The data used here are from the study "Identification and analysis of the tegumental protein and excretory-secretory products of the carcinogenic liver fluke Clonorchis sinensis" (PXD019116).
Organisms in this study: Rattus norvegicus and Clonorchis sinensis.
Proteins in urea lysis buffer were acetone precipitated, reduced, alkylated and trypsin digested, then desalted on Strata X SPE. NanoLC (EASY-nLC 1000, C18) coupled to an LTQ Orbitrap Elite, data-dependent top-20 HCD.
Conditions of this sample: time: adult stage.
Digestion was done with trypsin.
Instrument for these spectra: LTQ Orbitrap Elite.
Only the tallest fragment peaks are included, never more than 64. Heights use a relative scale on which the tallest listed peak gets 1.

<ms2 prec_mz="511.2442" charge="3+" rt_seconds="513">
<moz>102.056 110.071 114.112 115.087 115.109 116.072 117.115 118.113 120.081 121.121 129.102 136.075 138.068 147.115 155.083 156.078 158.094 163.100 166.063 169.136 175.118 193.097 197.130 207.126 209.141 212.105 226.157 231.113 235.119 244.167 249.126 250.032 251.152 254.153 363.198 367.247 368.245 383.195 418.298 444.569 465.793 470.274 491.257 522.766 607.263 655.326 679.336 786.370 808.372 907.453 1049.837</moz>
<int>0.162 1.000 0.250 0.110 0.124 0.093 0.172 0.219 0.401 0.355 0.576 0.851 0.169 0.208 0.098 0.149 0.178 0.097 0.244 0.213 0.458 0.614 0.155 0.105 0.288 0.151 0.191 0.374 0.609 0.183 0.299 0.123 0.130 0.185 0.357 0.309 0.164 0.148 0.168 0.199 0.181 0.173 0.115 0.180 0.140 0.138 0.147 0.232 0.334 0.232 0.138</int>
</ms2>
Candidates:
1) EFNPHVESTQTSR, probability 99%
Molecular formula: C64H98N20O24; Calculated monoisotopic mass: 1530.7063 Da; Precursor error: +2.9 ppm; Share of listed intensity explained: 30%; Cleavages seen: 6 of 12; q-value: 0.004; From protein: Formiminoglutamase (CLF_106198, G7YES7); Protein's organism: Clonorchis sinensis; Measured neutral mass: 1530.711 Da
Labelled peaks: 102.056 = a1, 110.071 = imm(H), 120.081 = imm(F), 158.094 = y1-17, 175.118 = y1, 249.126 = a2, 363.198 = y3, 491.257 = y4, 607.263 = b5-18, 679.336 = y6, 808.372 = y7, 907.453 = y8